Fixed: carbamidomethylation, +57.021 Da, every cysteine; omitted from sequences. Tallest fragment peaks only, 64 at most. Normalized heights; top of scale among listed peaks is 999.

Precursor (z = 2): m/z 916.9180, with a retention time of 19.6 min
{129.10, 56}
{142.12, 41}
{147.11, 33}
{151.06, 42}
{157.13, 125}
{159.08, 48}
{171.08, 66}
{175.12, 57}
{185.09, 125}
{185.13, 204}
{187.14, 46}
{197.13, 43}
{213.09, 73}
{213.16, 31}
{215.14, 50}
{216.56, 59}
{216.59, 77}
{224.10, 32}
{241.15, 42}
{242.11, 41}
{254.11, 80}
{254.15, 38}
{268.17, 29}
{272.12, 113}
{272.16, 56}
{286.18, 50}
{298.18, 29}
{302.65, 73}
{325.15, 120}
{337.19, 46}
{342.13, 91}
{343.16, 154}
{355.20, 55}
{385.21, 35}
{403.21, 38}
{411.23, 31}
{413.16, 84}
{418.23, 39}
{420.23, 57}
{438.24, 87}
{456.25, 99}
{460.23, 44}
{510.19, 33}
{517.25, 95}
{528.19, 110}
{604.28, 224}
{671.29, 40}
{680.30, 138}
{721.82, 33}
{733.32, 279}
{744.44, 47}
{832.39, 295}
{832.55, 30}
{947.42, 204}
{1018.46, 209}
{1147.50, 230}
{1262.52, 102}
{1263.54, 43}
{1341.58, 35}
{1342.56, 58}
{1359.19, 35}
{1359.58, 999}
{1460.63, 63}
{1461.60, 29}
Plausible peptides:
1. IASTTPDEADVESGGGNGR (0.99)
Chemical formula: C72H117N23O33; Calculated mass: 1831.8184 Da; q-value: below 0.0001; Protein match: Expressed conserved protein (EmuJ_001095800, A0A068YLZ3); Species: Echinococcus multilocularis; Measured neutral mass: 1831.821 Da; Residues whose order the peaks leave open: I1-A2, G16-G18
Explained peaks:
- y1 +R, 175.12
- y4 +GNG, 403.21
- y5 +G, 460.23
- y6 +G, 517.25
- y7 +S, 604.28
- y8 +E, 733.32
- y9 +V, 832.39
- y10 +D, 947.42
- y11 +A, 1018.46
- y12 +E, 1147.50
- y13 +D, 1262.52
- y14 +P, 1359.58
- y14++, 680.30
- y15 +T, 1460.63
- b2 +IA, 185.13
- b3 +S, 272.16
- y14-H2O, 1341.58
- y14-NH3, 1342.56
- y14-H2O++, 671.29
- b3-H2O, 254.15
- b4-H2O, 355.20
- b5-H2O, 456.25
- a2, 157.13
- internal AS, 159.08
- internal PD-CO, 185.09
- internal PD, 213.09
- internal PDE, 342.13
- internal PDEA, 413.16
- internal PDEAD, 528.19

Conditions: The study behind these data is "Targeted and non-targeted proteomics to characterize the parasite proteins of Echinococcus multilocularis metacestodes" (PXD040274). Sample species: Echinococcus multilocularis. Sample conditions: material: metacestode vesicle tissue; method: nanoLC C18, Q Exactive, data-dependent label-free. Digestion of the proteins employed trypsin. The fragmentation method was HCD.